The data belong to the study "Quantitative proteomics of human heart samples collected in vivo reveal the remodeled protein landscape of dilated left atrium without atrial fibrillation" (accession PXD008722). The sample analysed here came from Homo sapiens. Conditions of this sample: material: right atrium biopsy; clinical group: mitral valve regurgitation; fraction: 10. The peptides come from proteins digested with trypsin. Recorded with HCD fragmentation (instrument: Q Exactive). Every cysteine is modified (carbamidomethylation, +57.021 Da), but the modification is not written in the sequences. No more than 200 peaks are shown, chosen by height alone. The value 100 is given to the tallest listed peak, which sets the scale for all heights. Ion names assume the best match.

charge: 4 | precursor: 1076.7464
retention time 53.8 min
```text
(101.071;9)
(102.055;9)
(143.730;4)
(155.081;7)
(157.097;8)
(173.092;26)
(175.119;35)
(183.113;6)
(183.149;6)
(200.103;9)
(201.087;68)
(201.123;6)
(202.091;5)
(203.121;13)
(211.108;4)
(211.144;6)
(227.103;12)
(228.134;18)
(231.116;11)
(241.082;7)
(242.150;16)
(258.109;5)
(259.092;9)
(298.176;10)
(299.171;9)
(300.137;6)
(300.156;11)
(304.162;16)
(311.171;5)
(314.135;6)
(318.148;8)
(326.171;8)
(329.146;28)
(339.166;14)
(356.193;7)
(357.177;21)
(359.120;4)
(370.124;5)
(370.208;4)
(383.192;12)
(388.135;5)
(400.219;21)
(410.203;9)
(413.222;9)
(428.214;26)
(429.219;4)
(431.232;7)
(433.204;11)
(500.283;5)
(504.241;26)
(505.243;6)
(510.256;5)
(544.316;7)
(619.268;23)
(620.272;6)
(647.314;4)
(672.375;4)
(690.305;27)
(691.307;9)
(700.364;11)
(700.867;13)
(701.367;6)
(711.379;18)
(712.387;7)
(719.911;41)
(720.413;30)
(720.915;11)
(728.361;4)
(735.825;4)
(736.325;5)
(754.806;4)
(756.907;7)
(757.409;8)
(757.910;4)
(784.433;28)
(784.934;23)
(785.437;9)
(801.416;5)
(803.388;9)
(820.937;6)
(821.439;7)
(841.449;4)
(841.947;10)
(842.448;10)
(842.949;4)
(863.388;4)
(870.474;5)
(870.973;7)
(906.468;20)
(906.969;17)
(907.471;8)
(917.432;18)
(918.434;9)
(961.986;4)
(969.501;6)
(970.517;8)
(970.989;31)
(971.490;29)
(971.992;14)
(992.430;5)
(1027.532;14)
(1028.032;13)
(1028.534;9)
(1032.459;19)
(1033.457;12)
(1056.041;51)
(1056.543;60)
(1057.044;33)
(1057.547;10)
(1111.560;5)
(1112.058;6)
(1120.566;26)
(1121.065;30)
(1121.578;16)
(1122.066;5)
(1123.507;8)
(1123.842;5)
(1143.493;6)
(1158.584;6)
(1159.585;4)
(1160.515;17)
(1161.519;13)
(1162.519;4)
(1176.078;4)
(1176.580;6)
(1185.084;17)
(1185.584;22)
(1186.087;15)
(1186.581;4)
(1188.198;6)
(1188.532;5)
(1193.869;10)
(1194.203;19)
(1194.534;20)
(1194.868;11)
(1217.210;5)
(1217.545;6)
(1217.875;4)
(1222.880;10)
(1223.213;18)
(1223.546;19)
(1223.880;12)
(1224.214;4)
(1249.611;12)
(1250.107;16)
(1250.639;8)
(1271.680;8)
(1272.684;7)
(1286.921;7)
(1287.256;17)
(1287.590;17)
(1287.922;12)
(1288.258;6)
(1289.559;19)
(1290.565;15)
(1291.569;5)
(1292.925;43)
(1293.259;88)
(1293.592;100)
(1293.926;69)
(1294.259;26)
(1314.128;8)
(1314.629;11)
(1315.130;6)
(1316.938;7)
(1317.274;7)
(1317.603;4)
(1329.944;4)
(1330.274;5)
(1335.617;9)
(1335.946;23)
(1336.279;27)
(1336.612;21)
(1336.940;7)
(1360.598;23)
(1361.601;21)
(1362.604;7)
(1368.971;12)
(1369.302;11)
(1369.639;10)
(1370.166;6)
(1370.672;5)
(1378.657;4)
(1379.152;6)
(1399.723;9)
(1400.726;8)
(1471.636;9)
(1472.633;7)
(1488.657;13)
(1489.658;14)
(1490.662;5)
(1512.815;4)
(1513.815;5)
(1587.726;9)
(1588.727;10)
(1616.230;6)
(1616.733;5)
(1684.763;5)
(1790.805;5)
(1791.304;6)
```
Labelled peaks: 1293.59 = y(33)(3+)+2i; 1293.26 = y(33)(3+)+i; 1293.93 = y(33)(3+)+3i; 201.09 = b(2); 1056.54 = y(18)(2+)+i; 1056.04 = y(18)(2+); 1292.93 = y(33)(3+); 719.91 = y(12)(2+); 175.12 = y(1); 1057.04 = y(18)(2+)+2i; 970.99 = y(16)(2+); 1121.07 = y(19)(2+)+i; 720.41 = y(12)(2+)+i; 971.49 = y(16)(2+)+i; 784.43 = y(13)(2+); 1336.28 = y(35)(3+)+2i; 1120.57 = y(19)(2+); 173.09 = a(2); 428.21 = b(5); 1335.95 = y(35)(3+)+i; 784.93 = y(13)(2+)+i; 1185.58 = y(20)(2+)+i; 400.22 = a(5); 357.18 = b(4); 1336.61 = y(35)(3+)+3i; 906.47 = y(15)(2+); 1194.53 = y(30)(3+)+2i; 1194.20 = y(30)(3+)+i; 1223.55 = y(31)(3+)+2i; 228.13 = int(VGA); 711.38 = y(6); 1223.21 = y(31)(3+)+i; 906.97 = y(15)(2+)+i; 1185.08 = y(20)(2+); 1250.11 = y(21)(2+)+i; 1186.09 = y(20)(2+)+2i; 339.17 = b(4)-18; 971.99 = y(16)(2+)+2i; 1027.53 = y(17)(2+); 1028.03 = y(17)(2+)+i; 227.10 = int(EP); 1249.61 = y(21)(2+); 1223.88 = y(31)(3+)+3i; 300.16 = b(3); 1194.87 = y(30)(3+)+3i; 1314.63 = y(22)(2+)+i; 720.92 = y(12)(2+)+2i; 1057.55 = y(18)(2+)+3i; 841.95 = y(14)(2+); 842.45 = y(14)(2+)+i; 1193.87 = y(30)(3+); 298.18 = int(PLS); 1222.88 = y(31)(3+); 410.20 = b(5)-18; 1335.62 = y(35)(3+); 259.09 = int(EE); 785.44 = y(13)(2+)+2i; 1028.53 = y(17)(2+)+2i; 102.06 = imm E; 1314.13 = y(22)(2+); 157.10 = int(VG); 326.17 = int(PLD); 907.47 = y(15)(2+)+2i; 241.08 = int(EE-18); 356.19 = y(6)(2+); 712.39 = y(6)+i; 183.15 = int(PL-28); 183.11 = int(LS-18); 1112.06 = y(19)-18(2+)+i; 1379.15 = y(23)(2+)+i; 201.12 = int(LS); 1176.58 = y(20)-18(2+)+i; 1315.13 = y(22)(2+)+2i; 211.14 = int(PL); 388.14 = int(EEE); 202.09 = b(2)+i; 1111.56 = y(19)-18(2+); 510.26 = int(PLSPD); 500.28 = y(4); 370.12 = int(EEE-18); 429.22 = b(5)+i; 647.31 = int(PLSPDH); 1378.66 = y(23)(2+); 1176.08 = y(20)-18(2+); 961.99 = y(16)-18(2+); 842.95 = y(14)(2+)+2i; 1186.58 = y(20)(2+)+3i
Suggested sequence: AEVGAPLSPDHSEEEEEEEEGLEEDEPRFTIIPNPLDR, 0.99
Modified residues: none
Intensity explained: 61%
Cleavages seen: 21 of 37
Observed mass: 4302.956 Da
Likely interfering peptide: MVSLLQEKNDLQLQVQAEQDNLADAEER (3+, m/z 1076.54): 231.12 = b(2); 304.16 = y(2); 318.15 = b(3); 431.23 = b(4); 433.20 = y(3); 504.24 = y(4); 544.32 = b(5); 619.27 = y(5); 672.38 = b(6); 690.31 = y(6); 801.42 = b(7); 803.39 = y(7); 917.43 = y(8); 1032.46 = y(9); 1158.58 = b(10); 1160.52 = y(10); 1289.56 = y(11); 1360.60 = y(12); 1399.72 = b(12); 1488.66 = y(13); 1512.82 = b(13); 1587.73 = y(14)